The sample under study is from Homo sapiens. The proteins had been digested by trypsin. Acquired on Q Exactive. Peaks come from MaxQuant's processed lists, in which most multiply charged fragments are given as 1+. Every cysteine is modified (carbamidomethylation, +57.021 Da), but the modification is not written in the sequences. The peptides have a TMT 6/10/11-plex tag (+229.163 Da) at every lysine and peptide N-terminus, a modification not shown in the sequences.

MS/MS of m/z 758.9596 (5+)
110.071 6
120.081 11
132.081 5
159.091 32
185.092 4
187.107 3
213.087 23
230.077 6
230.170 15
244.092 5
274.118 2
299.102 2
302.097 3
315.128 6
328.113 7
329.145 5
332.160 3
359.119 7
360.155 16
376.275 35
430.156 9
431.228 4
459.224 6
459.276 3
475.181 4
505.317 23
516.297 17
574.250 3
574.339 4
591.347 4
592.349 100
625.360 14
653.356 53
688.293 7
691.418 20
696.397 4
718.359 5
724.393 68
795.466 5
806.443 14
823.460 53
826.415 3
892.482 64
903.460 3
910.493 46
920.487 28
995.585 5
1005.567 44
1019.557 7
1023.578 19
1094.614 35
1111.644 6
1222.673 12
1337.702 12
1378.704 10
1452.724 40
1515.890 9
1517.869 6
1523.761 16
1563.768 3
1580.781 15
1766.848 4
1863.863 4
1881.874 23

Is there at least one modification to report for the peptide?
No, there is none to report.

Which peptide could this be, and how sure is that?
1. ASAGHAVSIAQDDAGADDWETDPDFVNDVSEK, probability 99%

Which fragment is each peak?
110.071 = immonium H; 120.081 = immonium F; 159.091 = immonium W; 185.092 = internal DP-CO; 187.107 = internal VS; 213.087 = internal DP; 230.077 = internal ND; 230.170 = whole tag; 244.092 = internal QD; 302.097 = internal DDA; 315.128 = internal AQD; 328.113 = internal DPD; 329.145 = internal VND; 359.119 = internal QDD; 360.155 = internal PDF; 376.275 = y1; 430.156 = internal AQDD; 459.224 = internal PDFV; 459.276 = b3; 475.181 = internal DPDF; 505.317 = y2; 516.297 = b4; 574.339 = y3-H2O; 592.349 = y3; 625.360 = a5; 653.356 = b5; 688.293 = internal PDFVND; 691.418 = y4; 696.397 = a6; 718.359 = b13-NH3²⁺; 724.393 = b6; 795.466 = a7; 806.443 = y5; 823.460 = b7; 826.415 = b16²⁺; 892.482 = b8-H2O; 903.460 = y6-NH3; 910.493 = b8; 920.487 = y6; 995.585 = a9; 1005.567 = b9-H2O; 1019.557 = y7; 1023.578 = b9; 1094.614 = b10; 1222.673 = b11; 1337.702 = b12; 1378.704 = y10; 1452.724 = b13; 1523.761 = b14; 1563.768 = b15-NH3; 1580.781 = b15; 1766.848 = b17; 1863.863 = b18-H2O; 1881.874 = b18